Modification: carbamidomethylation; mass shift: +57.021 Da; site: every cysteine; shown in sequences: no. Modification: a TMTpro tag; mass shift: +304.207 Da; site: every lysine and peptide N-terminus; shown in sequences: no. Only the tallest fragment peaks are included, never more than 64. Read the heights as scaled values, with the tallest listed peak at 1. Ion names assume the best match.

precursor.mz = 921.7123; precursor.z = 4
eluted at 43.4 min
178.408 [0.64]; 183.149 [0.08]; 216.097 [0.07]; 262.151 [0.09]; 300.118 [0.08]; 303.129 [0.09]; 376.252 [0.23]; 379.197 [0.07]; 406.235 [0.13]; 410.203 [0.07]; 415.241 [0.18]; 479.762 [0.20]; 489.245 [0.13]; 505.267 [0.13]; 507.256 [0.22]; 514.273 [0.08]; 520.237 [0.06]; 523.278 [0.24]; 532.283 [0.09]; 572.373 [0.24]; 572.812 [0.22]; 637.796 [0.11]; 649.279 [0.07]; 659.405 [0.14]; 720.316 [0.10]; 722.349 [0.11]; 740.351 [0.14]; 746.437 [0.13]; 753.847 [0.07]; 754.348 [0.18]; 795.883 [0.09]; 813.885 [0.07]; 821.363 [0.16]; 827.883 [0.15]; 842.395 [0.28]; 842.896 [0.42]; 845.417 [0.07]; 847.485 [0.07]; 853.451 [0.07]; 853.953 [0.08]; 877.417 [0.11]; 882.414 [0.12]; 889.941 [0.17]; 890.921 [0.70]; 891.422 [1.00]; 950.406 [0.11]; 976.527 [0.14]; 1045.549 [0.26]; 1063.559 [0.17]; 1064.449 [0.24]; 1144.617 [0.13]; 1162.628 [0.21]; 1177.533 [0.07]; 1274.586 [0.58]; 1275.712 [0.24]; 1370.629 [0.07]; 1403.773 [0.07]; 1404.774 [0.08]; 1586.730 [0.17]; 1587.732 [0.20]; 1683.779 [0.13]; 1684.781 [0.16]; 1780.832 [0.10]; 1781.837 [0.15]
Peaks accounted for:
- 262.151: y2 +SR
- 520.237: y4 +EE
- 649.279: y5 +E
- 720.316: y6 +A
- 821.363: y7 +T
- 950.406: y8 +E
- 1064.449: y9 +N
- 1177.533: y10 +L
- 1274.586: y11 +P
- 637.796: y11++
- 1586.730: y14 +PSQ
- 1683.779: y15 +P
- 842.395: y15++
- 1780.832: y16 +P
- 890.921: y16++
- 376.252: b1 +A
- 572.373: b3 +PV
- 659.405: b4 +S
- 746.437: b5 +S
- 847.485: b6 +T
- 976.527: b7 +E
- 1063.559: b8 +S
- 1162.628: b9 +V
- 1275.712: b10 +I
- 1403.773: b11 +Q
- 882.414: y16-NH3++
- 1045.549: b8-H2O
- 1144.617: b9-H2O
- 216.097: QS internal
- 303.129: SNT internal
- 379.197: PPPS internal
- 410.203: PPSQ internal
- 507.256: PPPSQ internal
- 842.896: y15++ isotope
- 891.422: y16++ isotope
- 1404.774: b11 isotope
- 1587.732: y14 isotope
- 1684.781: y15 isotope
- 1781.837: y16 isotope
Best match: APVSSTESVIQSNTPTPPPSQPLNETAEEESR, 99%
Modified residues: only the fixed ones | Elemental formula: C149[13C]7H252N40[15N]2O60 | Calculated mass: 3682.8134 Da | Bond coverage: 22 of 31 | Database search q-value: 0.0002 | Protein: Echinoderm microtubule-associated protein-like 4 (EML4, Q9HC35) | Residues: 884-915 | Species: Homo sapiens | Precursor neutral mass: 3682.820 Da | Residues the ladder does not order: P2-V3, S12-T16, P19-Q21, S31-R32

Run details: Origin (species): Homo sapiens. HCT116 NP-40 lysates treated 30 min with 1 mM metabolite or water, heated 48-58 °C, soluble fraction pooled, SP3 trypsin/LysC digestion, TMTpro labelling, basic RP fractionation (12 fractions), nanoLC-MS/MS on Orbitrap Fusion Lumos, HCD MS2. For digestion, trypsin was used. Instrument and fragmentation method: Orbitrap Fusion Lumos, HCD.